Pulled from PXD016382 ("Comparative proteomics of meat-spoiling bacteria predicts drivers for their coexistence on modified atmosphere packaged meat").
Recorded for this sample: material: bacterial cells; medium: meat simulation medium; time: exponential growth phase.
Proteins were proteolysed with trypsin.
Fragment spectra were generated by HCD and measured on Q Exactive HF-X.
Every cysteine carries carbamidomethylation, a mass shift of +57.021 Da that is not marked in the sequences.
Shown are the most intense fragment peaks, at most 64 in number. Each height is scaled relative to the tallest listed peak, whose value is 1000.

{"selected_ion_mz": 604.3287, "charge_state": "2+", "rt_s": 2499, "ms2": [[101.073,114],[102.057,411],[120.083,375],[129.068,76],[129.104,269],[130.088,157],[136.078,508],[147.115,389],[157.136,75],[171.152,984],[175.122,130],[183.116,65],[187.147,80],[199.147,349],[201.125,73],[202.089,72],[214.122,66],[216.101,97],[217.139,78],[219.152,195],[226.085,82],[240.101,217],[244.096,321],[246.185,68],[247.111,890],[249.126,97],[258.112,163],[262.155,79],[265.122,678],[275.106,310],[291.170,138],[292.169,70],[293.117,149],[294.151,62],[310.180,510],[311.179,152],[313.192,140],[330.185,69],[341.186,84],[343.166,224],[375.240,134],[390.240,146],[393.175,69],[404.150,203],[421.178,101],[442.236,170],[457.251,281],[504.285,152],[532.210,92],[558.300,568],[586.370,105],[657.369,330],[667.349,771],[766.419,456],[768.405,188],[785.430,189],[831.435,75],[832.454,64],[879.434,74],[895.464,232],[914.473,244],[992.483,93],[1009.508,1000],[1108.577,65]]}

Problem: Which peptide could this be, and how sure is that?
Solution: VVNEVYELSR 99%

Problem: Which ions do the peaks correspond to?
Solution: [(175.122, "y(1)"), (262.155, "y(2)"), (375.240, "y(3)"), (504.285, "y(4)"), (667.349, "y(5)"), (766.419, "y(6)"), (895.464, "y(7)"), (1009.508, "y(8)"), (1108.577, "y(9)"), (199.147, "b(2)"), (313.192, "b(3)"), (442.236, "b(4)"), (992.483, "y(8)-NH3"), (171.152, "a(2)"), (343.166, "int. VNE"), (102.057, "Imm-E"), (136.078, "Imm-Y")]

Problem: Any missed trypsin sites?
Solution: Zero.

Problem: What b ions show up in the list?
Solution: b2, b3 and b4.

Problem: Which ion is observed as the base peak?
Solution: At m/z 1009.508: y(8), corresponding to the last 8 residues (NEVYELSR), charge 1+.

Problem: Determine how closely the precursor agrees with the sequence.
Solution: A theoretical m/z of 604.3195 puts the error at +15.2 ppm.